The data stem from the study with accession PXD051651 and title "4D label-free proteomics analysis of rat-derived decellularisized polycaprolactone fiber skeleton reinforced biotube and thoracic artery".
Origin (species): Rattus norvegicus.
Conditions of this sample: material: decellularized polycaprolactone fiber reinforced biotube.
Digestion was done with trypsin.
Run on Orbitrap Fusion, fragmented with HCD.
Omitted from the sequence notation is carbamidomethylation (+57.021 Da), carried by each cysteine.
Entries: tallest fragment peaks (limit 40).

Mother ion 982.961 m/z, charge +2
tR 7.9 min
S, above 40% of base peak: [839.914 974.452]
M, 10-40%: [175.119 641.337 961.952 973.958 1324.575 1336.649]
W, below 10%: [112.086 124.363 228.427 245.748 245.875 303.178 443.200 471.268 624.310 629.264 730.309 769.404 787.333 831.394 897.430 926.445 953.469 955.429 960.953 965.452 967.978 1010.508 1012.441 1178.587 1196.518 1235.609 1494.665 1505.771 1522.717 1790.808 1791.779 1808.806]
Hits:
- NGDRGETGPAGPSGAP(+15.99)GPAGAR (75%)
Measured neutral mass: 1963.907 Da
Peak identities:
175.119  y1
303.178  y3
471.268  y5
641.337  y7
769.404  y9
953.469  y11
1010.508  y12
1178.587  y14
1235.609  y15
1336.649  y16
1522.717  y18
839.914  y19++
897.430  y20++
443.200  b4
629.264  b6
730.309  b7
787.333  b8
955.429  b10
1012.441  b11
1196.518  b13
1324.575  b15
1494.665  b17
1790.808  b21
624.310  y7-NH3
831.394  y19-NH3++
973.958  p-H2O++
974.452  p-NH3++
112.086  Imm-R-NH3